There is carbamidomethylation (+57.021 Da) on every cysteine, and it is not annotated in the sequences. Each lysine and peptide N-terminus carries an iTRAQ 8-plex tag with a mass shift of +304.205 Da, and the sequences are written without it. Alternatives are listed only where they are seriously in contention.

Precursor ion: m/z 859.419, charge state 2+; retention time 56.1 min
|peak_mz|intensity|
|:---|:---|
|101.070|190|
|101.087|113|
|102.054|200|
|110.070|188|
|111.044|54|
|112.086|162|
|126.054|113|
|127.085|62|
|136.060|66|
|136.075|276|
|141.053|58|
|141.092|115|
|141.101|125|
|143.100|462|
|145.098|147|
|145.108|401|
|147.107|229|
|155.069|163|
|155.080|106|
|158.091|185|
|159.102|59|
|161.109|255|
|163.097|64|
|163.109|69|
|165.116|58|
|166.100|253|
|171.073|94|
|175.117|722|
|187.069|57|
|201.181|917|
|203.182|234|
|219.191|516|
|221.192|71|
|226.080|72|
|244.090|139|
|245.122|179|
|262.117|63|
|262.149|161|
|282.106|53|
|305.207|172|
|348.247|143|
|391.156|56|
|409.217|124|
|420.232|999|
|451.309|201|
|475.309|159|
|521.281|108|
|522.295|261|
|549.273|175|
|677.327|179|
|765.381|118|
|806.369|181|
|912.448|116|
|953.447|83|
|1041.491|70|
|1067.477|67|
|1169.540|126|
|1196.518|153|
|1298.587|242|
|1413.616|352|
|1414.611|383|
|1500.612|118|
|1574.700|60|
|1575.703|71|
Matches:
  DEQEFNEIFSR, 99%
Modifications: only the fixed ones; Theoretical neutral mass: 1716.8262 Da; Neutral mass: 1716.823 Da; Residues whose order the peaks leave open: none
Identified fragments:
- 101.070: imm Q
- 102.054: imm E
- 112.086: imm R-NH3
- 158.091: y1-NH3
- 175.117: y1
- 245.122: y2-NH3
- 262.149: y2
- 305.207: intact tag
- 391.156: int EFN
- 409.217: y3
- 420.232: b1
- 521.281: a2
- 522.295: y4
- 549.273: b2
- 677.327: b3
- 765.381: y6
- 806.369: b4
- 912.448: y7
- 953.447: b5
- 1041.491: y8
- 1067.477: b6
- 1169.540: y9
- 1196.518: b7
- 1298.587: y10

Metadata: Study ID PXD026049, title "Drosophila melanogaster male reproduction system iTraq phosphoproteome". Material from Drosophila melanogaster was analysed. Experimental condition: material: male reproductive system (testis, accessory gland, ejaculatory duct, ejaculatory bulb); extract: TiO2 phosphopeptide enrichment; mixed conditions: Wolbachia wMel-infected and uninfected males, 3 replicates each. Protein digestion was performed with trypsin. Spectra were acquired by HCD fragmentation; the instrument was Q Exactive HF.